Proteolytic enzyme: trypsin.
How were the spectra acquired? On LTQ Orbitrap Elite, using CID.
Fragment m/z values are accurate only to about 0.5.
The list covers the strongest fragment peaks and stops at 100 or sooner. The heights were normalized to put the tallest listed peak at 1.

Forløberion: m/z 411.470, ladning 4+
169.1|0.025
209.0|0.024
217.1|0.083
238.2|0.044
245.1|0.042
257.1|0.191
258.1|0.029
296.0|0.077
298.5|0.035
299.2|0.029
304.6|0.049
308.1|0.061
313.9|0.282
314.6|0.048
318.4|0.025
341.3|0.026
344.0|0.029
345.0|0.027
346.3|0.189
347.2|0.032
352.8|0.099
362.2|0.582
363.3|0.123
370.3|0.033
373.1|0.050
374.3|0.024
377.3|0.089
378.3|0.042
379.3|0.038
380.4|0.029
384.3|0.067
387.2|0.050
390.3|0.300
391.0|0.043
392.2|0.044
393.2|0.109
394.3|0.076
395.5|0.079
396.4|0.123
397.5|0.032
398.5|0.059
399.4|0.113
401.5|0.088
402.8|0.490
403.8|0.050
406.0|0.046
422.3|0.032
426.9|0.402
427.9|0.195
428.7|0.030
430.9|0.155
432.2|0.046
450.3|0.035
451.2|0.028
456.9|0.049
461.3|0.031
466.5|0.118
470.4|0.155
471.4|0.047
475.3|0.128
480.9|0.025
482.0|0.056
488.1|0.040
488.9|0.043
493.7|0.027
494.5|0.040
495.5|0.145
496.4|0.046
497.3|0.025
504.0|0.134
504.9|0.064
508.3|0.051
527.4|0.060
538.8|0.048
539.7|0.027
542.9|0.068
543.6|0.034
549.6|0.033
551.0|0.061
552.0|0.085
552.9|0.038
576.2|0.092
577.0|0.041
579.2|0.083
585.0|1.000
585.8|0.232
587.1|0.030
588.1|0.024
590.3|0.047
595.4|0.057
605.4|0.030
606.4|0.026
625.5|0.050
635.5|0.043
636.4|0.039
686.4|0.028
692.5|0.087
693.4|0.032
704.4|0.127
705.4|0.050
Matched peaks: 585.0 b11^2; 362.2 y3; 426.9 b8^2; 390.3 b11^3; 257.1 b2 or y2-H2O; 470.4 b9^2; 475.3 y4; 704.4 y6; 396.4 y7^2; 363.3 y3 iso1; 393.2 b4-H2O; 352.8 y6^2; 377.3 b7^2; 705.4 y6 iso1; 590.3 y5
Assignment: KKPGMPNVSNDLSQK
Probability: 0.99
Elemental formula: C69H119N21O23S; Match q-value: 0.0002; Taxon: Homo sapiens; Residues whose order the peaks leave open: K1-N7, S13-K15